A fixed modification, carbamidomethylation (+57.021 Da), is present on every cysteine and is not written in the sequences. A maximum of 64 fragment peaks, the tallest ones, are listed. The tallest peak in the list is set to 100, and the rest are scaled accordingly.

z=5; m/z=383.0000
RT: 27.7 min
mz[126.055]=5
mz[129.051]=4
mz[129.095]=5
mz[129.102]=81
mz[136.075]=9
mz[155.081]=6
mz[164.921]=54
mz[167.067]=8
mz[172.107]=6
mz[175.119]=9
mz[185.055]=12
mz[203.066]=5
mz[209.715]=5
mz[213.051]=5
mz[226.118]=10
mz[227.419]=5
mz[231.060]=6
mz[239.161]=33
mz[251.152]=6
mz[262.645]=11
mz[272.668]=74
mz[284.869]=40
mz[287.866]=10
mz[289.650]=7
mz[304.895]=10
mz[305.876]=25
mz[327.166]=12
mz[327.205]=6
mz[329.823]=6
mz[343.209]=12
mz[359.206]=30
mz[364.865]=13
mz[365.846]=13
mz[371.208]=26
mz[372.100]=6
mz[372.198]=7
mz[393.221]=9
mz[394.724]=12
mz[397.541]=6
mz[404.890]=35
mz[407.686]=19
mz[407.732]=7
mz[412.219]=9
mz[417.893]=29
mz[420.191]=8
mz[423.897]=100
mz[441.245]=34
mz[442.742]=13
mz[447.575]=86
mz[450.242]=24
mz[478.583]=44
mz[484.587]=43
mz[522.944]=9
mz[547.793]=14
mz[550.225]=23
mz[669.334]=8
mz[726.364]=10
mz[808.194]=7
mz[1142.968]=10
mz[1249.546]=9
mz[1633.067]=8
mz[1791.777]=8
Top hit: ESKPQ(deam)AGTARPQDVNRR
P(correct): 85%
Alternatives: ESKPQAGTARPQDVNRR selected as M+1 (5%); ESKPQAGTARPQ(deam)DVNRR (5%)
Chemical formula: C77H131N29O28; Calculated monoisotopic mass: 1909.9718 Da; Mass error: -4.3 ppm; Explained intensity: 32%; Source protein: Insulin-like growth factor-binding protein 6 (IGFBP6, P24592); Protein positions: 119-135; Measured neutral mass: 1909.964 Da; Residues the ladder does not order: E1-K3, P4-Q5, A9-R10, P11-D13, V14-R16
Annotated peaks for the first candidate: y1 +R (175.119), y4++ +VNR (272.668), y7++ +PQD (442.742), y9+++ +AR (371.208), y10+++ +T (404.890), y11+++ +G (423.897), y12+++ +A (447.575), y14+++ +PQ(deam) (522.944), y9-NH3++ (547.793), b3-H2O (327.166)

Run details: The biological source of the sample is Homo sapiens. Protein cleavage by trypsin. Note that fragmentation was by HCD.